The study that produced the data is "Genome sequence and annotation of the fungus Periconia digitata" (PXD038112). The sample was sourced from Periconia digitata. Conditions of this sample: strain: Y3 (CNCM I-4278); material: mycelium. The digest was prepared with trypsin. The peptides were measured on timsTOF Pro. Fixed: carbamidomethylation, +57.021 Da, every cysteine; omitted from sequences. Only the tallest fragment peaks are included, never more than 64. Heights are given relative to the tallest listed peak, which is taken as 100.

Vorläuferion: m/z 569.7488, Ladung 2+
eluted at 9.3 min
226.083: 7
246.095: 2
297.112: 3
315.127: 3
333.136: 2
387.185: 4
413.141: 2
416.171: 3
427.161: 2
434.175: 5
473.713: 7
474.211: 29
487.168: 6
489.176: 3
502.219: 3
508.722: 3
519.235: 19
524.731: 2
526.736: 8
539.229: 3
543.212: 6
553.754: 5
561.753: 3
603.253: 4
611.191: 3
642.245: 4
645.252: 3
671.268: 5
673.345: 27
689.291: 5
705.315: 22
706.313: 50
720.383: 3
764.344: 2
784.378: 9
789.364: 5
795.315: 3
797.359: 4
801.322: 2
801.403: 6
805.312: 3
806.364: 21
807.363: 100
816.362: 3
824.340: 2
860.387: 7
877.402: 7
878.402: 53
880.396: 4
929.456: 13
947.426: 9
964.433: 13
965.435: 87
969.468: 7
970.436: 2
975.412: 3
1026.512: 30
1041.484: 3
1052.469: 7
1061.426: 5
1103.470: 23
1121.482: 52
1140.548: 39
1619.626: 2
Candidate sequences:
  SSSATWDQEK [99%]
Modifications: none
Elemental formula: C47H71N13O20
Calculated mass: 1137.4938 Da
Matched intensity: 17%
Organism: Periconia digitata
Neutral mass: 1137.483 Da
Fragment assignments:
* 315.127 = b4-H2O+
* 333.136 = b4+
* 387.185 = y3-NH3+
* 416.171 = b5-H2O+
* 473.713 = y8-H2O++
* 474.211 = y8-NH3++
* 502.219 = y4-NH3+
* 519.235 = y4+
* 705.315 = y5+
* 806.364 = y6+
* 877.402 = y7+
* 964.433 = y8+